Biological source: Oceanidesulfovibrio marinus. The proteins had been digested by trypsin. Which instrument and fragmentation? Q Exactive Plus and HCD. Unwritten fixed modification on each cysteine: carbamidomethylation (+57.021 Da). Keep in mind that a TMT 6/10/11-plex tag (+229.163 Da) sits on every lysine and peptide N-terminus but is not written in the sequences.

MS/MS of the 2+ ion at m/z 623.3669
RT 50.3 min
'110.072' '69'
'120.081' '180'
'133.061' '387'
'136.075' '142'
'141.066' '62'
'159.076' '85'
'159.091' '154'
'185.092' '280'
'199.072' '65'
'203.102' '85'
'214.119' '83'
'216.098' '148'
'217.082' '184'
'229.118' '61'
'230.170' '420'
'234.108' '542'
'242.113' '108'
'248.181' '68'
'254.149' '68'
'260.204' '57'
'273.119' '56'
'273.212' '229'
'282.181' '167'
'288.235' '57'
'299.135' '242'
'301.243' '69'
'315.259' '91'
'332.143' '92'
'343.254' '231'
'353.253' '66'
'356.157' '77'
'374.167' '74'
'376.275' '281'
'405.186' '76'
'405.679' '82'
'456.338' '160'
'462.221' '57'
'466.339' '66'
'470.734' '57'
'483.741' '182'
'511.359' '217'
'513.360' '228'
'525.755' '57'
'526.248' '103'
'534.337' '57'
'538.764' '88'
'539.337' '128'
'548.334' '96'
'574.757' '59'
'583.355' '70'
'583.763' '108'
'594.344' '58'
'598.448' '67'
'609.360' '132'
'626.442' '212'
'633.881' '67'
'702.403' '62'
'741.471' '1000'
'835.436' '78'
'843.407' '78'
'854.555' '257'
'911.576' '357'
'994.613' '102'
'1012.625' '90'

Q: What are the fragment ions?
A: y1 +N at 133.061, y2 +T at 234.108, b1 +I at 343.254, b2 +I at 456.338, b3 +G at 513.360, b4 +I at 626.442, b5 +D at 741.471, b6 +L at 854.555, b7 +G at 911.576, b8 +T at 1012.625, y2-H2O at 216.098, y2-NH3 at 217.082, y4-H2O at 374.167, b8-H2O at 994.613, a1 at 315.259, a4 at 598.448, int GT-H2O at 141.066, int GT at 159.076, int TT-H2O at 185.092, int TT at 203.102, int ID at 229.118, intact tag at 230.170

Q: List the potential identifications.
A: IIGIDLGTTN, probability 99%

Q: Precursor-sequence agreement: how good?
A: Referenced to the computed m/z of 623.3662, the error is +1.1 ppm.

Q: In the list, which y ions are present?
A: y1 and y2.

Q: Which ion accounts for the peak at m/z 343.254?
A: The signal at m/z 343.254 is annotated b1: the first residue (I), charge 1+.